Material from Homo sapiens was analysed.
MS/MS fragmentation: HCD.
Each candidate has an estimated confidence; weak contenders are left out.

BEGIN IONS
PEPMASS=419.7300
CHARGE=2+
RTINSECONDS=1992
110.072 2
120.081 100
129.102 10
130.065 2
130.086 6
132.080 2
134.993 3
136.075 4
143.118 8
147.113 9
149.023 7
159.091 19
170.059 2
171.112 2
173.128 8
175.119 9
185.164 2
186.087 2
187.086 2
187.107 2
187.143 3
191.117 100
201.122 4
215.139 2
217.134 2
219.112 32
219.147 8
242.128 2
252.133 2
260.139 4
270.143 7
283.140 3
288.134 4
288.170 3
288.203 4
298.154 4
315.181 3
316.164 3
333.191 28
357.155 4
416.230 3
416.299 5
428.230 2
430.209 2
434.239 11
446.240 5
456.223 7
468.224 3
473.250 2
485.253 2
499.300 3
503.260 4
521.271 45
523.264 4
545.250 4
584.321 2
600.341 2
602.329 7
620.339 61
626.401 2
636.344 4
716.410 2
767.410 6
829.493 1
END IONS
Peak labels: 120.081 = immonium F, 191.117 = a2, 620.339 = y5, 521.271 = y4, 219.112 = b2, 333.191 = y2, 159.091 = immonium W, 434.239 = y3, 129.102 = y1-H2O, 147.113 = y1, 602.329 = y5-H2O, 767.410 = y6, 130.086 = y1-NH3, 288.134 = internal-TW, 503.260 = y4-H2O, 260.139 = internal-TW-CO, 316.164 = y2-NH3, 416.230 = y3-H2O, 315.181 = y2-H2O, 187.107 = internal-VS, 252.133 = y4-H2O(2+)
Potential peptides:
- AFVSTWK 90%
PTMs: none
Intensity explained: 76%
Bond coverage: 6 of 6
Order not shown by the fragments: none